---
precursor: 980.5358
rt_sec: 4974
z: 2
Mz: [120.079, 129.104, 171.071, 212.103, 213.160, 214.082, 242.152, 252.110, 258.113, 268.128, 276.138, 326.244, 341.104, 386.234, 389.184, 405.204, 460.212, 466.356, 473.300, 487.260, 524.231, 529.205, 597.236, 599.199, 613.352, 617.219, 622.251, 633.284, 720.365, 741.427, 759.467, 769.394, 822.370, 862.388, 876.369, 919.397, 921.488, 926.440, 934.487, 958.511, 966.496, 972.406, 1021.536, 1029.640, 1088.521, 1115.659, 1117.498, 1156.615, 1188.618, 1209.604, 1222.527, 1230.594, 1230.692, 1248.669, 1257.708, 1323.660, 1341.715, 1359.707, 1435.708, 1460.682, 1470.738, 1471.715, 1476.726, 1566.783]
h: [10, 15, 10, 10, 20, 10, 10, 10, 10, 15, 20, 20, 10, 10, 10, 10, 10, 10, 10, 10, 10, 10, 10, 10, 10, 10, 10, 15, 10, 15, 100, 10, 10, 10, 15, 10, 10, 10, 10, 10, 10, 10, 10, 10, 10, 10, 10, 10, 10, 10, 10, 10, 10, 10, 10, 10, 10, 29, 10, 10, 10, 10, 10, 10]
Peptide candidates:
* VLIFQEDNEIPSTLLTK [fairly confident, 90%]
Modifications: none
Chemical formula: C89H146N20O29
Monoisotopic mass: 1959.0565 Da
Backbone bonds with an ion: 5 of 16
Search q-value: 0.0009
Residues whose order the peaks leave open: V1-L2, F4-Q5, E6-E9, P11-K17
Fragment assignments: 120.079 = immonium F | 129.104 = y1-H2O | 213.160 = b2 | 326.244 = b3 | 759.467 = y7 | 1088.521 = b9 | 1341.715 = y12-H2O | 1359.707 = y12 | 1470.738 = y13-NH3

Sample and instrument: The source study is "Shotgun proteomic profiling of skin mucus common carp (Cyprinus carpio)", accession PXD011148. The sample is from Cyprinus carpio. Experimental condition: material: skin mucus; treatment: non-exposed control; group: non-exposed control. Proteolytic enzyme: trypsin. These spectra were measured on TripleTOF 5600.